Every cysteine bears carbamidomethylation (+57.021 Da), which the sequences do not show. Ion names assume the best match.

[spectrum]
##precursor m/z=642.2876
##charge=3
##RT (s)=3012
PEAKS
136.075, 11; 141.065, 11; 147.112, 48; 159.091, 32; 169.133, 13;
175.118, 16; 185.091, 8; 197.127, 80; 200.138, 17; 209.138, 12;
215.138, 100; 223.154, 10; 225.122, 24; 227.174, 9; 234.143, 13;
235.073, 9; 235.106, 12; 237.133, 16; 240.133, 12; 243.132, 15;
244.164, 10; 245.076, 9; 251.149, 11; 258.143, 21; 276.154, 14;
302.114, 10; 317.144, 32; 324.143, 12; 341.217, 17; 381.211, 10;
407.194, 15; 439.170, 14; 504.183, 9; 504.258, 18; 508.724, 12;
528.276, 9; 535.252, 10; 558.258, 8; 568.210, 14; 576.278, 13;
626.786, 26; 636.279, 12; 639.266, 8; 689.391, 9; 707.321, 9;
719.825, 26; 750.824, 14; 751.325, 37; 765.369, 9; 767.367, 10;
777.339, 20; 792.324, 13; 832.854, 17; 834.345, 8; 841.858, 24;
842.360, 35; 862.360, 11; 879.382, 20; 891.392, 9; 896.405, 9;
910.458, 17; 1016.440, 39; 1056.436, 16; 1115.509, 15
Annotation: y1 = 147.112 | imm(W) = 159.091 | internal HV-CO = 209.138 | a2 = 215.138 | b2-H2O = 225.122 | internal HV = 237.133 | b2 = 243.132 | internal ED = 245.076 | y2-H2O = 258.143 | y2 = 276.154 | internal DW = 302.114 | internal WH = 324.143 | y3 = 407.194 | internal DWH = 439.170 | y8++ = 508.724 | y4 = 535.252 | y9++ = 558.258 | internal EDWH = 568.210 | y10++ = 626.786 | p-H2O+++ = 636.279 | y11++ = 719.825 | b12-H2O++ = 750.824 | y6 = 751.325 | y12++ = 777.339 | b6-H2O = 792.324 | y13-H2O++ = 832.854 | y13++ = 841.858 | y13++ isotope = 842.360 | y7-NH3 = 862.360 | y7 = 879.382 | b7-H2O = 891.392 | y8 = 1016.440 | y9 = 1115.509
ID: ELEDWHVHQSEQMEK (confident, 99%)
Mods: none
Backbone bonds with an ion: 12 of 14
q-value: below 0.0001
Source protein: Clathrin light chain (CLTB, A0A671URV8)
Location: 127-141
Measured neutral mass: 1923.841 Da

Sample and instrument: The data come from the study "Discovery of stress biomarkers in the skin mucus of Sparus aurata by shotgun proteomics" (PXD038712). Species of origin: Sparus aurata. Experimental condition: material: skin mucus; treatment: hypoxia. The proteins had been digested by trypsin. MS instrument: Q Exactive.